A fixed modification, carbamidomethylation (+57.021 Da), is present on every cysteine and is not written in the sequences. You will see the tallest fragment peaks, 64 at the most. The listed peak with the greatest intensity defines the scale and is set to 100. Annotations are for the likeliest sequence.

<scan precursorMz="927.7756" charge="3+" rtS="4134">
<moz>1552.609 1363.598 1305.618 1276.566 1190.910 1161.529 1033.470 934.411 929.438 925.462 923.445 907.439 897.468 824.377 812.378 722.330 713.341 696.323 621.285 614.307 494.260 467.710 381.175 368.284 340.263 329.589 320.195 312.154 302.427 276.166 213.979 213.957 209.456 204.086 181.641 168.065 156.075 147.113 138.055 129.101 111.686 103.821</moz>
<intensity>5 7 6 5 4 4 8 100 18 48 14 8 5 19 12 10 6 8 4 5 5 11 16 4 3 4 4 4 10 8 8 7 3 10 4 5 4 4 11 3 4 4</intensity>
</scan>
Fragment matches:
ion	m/z
y_2	276.166
b_3	312.154
PPAD internal	381.175
y_8²⁺	467.710
PPADL internal	494.260
y_5	621.285
y_6	722.330
b_7	812.378
a_8	897.468
b_8	925.462
y_8	934.411
y_9	1033.470
y_10	1161.529
y_11	1276.566
b_12	1305.618
y_12	1363.598
Peptide matches:
#1 [Delta:H(2)C(2)]-EGVQKEDIPPADLSDQVPDTESETR (85%)
Intensity explained: 59%
Bond coverage: 12 of 24
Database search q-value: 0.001
Protein match: Complement C3 (C3, P01024)
Position in protein: 955-979
Precursor neutral mass: 2780.305 Da

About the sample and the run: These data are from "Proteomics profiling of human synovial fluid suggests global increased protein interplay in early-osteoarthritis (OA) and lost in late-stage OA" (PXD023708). Sample species: Homo sapiens. The sample: material: synovial fluid; clinical group: knee osteoarthritis. Proteins were digested with trypsin. The peptide ions were fragmented by HCD; the mass spectrometer was Q Exactive HF-X.